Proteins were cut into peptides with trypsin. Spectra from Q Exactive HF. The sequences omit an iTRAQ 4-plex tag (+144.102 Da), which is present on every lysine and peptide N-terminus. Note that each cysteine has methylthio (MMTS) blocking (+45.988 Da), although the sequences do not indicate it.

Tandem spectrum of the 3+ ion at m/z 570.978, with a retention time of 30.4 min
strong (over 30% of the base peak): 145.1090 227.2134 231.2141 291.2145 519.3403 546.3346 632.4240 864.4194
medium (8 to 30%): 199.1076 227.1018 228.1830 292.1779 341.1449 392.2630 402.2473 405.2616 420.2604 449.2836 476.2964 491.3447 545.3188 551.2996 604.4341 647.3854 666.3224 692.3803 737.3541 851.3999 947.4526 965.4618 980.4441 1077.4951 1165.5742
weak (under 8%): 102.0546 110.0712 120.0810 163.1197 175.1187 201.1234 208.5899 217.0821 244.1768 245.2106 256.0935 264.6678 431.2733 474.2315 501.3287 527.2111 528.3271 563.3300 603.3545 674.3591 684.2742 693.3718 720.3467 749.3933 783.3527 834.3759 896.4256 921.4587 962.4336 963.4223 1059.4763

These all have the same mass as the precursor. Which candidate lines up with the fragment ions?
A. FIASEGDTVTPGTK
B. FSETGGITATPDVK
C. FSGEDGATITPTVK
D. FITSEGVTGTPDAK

A, i.e. FIASEGDTVTPGTK.

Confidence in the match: high
Explained peaks:
m/z 102.0546: immonium E
m/z 120.0810: immonium F
m/z 145.1090: intact tag
m/z 199.1076: internal TP
m/z 201.1234: internal TV
m/z 217.0821: internal SE
m/z 264.6678: y4-H2O++
m/z 291.2145: y1
m/z 292.1779: b1
m/z 392.2630: y2
m/z 405.2616: b2
m/z 431.2733: y3-H2O
m/z 449.2836: y3
m/z 476.2964: b3
m/z 528.3271: y4-H2O
m/z 545.3188: b4-H2O
m/z 546.3346: y4
m/z 563.3300: b4
m/z 647.3854: y5
m/z 674.3591: b5-H2O
m/z 692.3803: b5
m/z 749.3933: b6
m/z 864.4194: b7
m/z 947.4526: b8-H2O
m/z 965.4618: b8
m/z 1165.5742: b10